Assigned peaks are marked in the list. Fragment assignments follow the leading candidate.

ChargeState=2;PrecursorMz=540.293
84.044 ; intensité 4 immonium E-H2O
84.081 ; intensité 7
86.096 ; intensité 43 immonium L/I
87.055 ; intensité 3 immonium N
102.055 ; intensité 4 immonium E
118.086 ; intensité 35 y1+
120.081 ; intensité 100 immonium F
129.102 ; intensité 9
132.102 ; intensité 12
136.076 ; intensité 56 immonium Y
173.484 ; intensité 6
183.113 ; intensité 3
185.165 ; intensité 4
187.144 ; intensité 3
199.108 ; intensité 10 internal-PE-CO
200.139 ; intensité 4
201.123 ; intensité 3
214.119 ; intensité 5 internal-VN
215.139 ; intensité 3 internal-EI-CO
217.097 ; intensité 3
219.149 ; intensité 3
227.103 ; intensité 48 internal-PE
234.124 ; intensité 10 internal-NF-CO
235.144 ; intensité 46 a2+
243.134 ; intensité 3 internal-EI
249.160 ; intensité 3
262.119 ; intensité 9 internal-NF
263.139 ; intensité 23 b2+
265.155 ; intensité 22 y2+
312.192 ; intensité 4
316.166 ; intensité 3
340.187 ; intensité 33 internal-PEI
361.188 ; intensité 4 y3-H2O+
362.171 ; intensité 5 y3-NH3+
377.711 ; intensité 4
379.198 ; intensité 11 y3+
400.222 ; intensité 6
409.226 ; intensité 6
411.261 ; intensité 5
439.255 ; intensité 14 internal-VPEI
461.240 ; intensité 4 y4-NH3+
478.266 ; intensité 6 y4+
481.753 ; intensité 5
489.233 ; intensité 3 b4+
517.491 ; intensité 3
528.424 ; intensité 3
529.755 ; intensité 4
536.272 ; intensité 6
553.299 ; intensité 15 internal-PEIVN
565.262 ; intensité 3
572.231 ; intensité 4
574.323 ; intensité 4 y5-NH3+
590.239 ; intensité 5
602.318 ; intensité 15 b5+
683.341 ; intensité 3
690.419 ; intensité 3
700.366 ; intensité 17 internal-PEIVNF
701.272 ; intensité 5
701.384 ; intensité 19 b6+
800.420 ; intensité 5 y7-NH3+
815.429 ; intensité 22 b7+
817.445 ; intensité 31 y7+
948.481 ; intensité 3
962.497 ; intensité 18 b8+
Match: YVPEIVNFV
Est. probability: 99%
Modified residues: none; Chemical formula: C53H78N10O14; Share of listed intensity explained: 83%; Cleavages seen: 6 of 8; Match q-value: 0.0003; From protein: Cysteine--tRNA ligase, cytoplasmic (CARS1, P49589); Residues: 244-252; Taxon: Homo sapiens; Stretches of unproven order: Y1-V2, P3-E4

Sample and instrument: Sample from Homo sapiens. HLA-I complexes from SK-N-MC/HLA-A*02:01 cells were immunoprecipitated (bb7.2 then w6/32) and acid-eluted. Peptides were fractionated on monolithic C18 RP-HPLC into pools, then analysed label-free on an Orbitrap Fusion. Experimental condition: run type: fraction series; strain: SK-N-MC expressing HLA-A*02:01; material: cells; health: Ewing sarcoma; treatment: interferon gamma; dose: 100 IU/mL; time: 24 h; extract: HLA class I peptides (bb7.2 immunoprecipitation); fraction: 4. Undigested sample; no protease applied. Acquisition details: instrument Orbitrap Fusion, fragmentation HCD.